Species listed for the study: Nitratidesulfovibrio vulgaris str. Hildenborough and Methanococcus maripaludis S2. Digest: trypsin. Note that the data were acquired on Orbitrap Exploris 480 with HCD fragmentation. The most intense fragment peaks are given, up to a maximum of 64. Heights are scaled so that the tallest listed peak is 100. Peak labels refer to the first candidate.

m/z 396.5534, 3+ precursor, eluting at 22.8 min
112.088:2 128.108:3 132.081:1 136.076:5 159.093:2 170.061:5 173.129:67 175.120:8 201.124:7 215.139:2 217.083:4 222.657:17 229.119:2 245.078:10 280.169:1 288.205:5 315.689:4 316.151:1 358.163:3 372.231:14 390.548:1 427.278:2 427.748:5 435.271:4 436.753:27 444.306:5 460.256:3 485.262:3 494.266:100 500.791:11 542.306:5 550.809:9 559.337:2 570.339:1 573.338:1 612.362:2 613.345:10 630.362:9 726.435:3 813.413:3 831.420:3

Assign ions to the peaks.
ion	m/z
y1 +R	175.120
y3 +LR	444.306
y3^2	222.657
y4 +D	559.337
y4^2	280.169
y5^2 +A	315.689
y6^2 +I	372.231
y7^2 +E	436.753
y8^2 +D	494.266
y9^2 +L	550.809
b2 +SL	201.124
b3 +D	316.151
y3-NH3	427.278
y4-NH3	542.306
y5-H2O	612.362
y5-NH3	613.345
y6-NH3	726.435
y7-H2O^2	427.748
y8-H2O^2	485.262
a2	173.129
precursor-H2O^3	390.548
int(DE-CO)	217.083
int(LD)	229.119
int(DE)	245.078
int(LDE)	358.163
imm. R-NH3	112.088

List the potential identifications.
SLDEIADLRR [0.99]

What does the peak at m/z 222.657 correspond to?
The peak at m/z 222.657 is the ion y3^2, which here means the last 3 residues (LRR), charge 2+.

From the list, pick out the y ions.
y1, y3, y4, y5, y6, y7, y8 and y9.

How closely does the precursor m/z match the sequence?
By calculation the m/z is 396.5508, which means an error of +6.5 ppm.